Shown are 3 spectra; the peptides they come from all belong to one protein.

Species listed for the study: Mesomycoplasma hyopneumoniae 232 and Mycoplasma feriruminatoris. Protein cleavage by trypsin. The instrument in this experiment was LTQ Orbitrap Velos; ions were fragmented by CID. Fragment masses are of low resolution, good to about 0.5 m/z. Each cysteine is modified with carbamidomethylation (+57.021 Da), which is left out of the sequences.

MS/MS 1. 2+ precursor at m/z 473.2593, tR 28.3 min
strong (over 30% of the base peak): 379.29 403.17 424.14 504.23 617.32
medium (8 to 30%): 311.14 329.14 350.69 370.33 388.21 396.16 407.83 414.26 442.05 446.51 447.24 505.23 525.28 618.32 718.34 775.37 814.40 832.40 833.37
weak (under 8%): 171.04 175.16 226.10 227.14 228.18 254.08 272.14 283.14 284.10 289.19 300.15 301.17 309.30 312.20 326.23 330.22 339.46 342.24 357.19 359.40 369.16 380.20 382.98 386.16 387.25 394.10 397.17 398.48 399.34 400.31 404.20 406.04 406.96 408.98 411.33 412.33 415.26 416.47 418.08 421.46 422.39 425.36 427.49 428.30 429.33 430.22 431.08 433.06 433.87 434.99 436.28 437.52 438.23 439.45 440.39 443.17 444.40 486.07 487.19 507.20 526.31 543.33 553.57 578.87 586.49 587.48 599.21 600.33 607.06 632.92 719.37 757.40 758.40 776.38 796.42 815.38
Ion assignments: 175.16 -> y1; 289.19 -> y2; 403.17 -> y3; 504.23 -> y4; 617.32 -> y5; 718.34 -> y6; 775.37 -> y7; 388.21 -> y7^2+; 832.40 -> y8; 171.04 -> b2; 228.18 -> b3; 329.14 -> b4; 543.33 -> b6; 272.14 -> y2-17; 386.16 -> y3-17; 487.19 -> y4-17; 350.69 -> y6-18^2+; 757.40 -> y7-18; 379.29 -> y7-18^2+; 814.40 -> y8-18; 407.83 -> y8-18^2+; 311.14 -> b4-18; 424.14 -> b5-18; 525.28 -> b6-18; 414.26 -> a5; 404.20 -> y3 M+1; 505.23 -> y4 M+1; 526.31 -> b6-18 M+1; 618.32 -> y5 M+1; 719.37 -> y6 M+1; 776.38 -> y7 M+1; 833.37 -> y8 M+1
Best candidate: LGGTLTNNR
Certainty: 99%
Also possible: n/a

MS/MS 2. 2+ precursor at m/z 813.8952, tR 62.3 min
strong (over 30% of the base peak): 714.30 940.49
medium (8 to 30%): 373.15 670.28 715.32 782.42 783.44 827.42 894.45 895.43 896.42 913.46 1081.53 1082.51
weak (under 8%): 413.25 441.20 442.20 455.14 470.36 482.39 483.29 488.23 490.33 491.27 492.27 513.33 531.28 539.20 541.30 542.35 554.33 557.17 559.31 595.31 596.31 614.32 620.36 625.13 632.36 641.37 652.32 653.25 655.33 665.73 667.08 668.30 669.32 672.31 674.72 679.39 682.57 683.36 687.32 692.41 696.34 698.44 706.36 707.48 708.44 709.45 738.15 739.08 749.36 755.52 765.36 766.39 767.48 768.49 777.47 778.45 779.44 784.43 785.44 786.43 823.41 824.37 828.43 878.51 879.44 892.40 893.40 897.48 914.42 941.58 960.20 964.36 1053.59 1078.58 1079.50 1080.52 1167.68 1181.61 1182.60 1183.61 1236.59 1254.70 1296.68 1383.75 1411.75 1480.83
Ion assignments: 373.15 -> y3; 488.23 -> y4; 714.30 -> y6; 827.42 -> y7; 940.49 -> y8; 1053.59 -> y9; 1167.68 -> y10; 1296.68 -> y11; 1411.75 -> y12; 687.32 -> b6; 913.46 -> b8; 1254.70 -> b11; 696.34 -> y6-18; 557.17 -> b5-17; 669.32 -> b6-18; 670.28 -> b6-17; 782.42 -> b7-18; 783.44 -> b7-17; 895.43 -> b8-18; 1236.59 -> b11-18; 715.32 -> y6 M+1; 784.43 -> b7-17 M+1; 828.43 -> y7 M+1; 914.42 -> b8 M+1; 941.58 -> y8 M+1
Best candidate: QSDENIILPEDPEK
Certainty: 99%
Also possible: n/a

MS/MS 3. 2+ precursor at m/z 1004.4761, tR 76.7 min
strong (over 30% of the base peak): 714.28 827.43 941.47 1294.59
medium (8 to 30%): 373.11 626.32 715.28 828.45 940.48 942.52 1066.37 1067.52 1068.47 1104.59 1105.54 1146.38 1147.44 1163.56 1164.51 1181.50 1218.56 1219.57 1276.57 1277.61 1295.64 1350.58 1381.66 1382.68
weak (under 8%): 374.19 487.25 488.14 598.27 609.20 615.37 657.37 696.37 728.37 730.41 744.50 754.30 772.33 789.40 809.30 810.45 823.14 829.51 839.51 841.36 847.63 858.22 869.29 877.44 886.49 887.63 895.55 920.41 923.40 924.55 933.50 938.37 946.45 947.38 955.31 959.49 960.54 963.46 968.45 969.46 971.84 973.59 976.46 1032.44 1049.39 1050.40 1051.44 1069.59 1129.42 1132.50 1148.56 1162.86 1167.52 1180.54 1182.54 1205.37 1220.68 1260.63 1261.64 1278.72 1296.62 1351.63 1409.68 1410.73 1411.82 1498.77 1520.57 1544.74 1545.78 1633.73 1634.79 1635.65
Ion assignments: 373.11 -> y3; 488.14 -> y4; 714.28 -> y6; 827.43 -> y7; 940.48 -> y8; 1167.52 -> y10; 1498.77 -> y13; 841.36 -> b7; 955.31 -> b8; 1068.47 -> b9; 1181.50 -> b10; 1294.59 -> b11; 810.45 -> y7-17; 923.40 -> y8-17; 938.37 -> b8-17; 1163.56 -> b10-18; 1276.57 -> b11-18; 1277.61 -> b11-17; 715.28 -> y6 M+1; 828.45 -> y7 M+1; 1069.59 -> b9 M+1; 1182.54 -> b10 M+1; 1278.72 -> b11-17 M+1; 1295.64 -> b11 M+1
Best candidate: FAYQSDENIILPEDPEK
Certainty: 99%
Also possible: n/a

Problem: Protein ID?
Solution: Small ribosomal subunit protein uS2 (rpsB, Q601Z3, Mesomycoplasma hyopneumoniae).

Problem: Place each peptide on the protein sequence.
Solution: LGGTLTNNR (130-138), FAYQSDENIILPEDPEK (266-282), QSDENIILPEDPEK (269-282).

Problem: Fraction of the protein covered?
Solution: 26 of 318 residues; coverage 8%.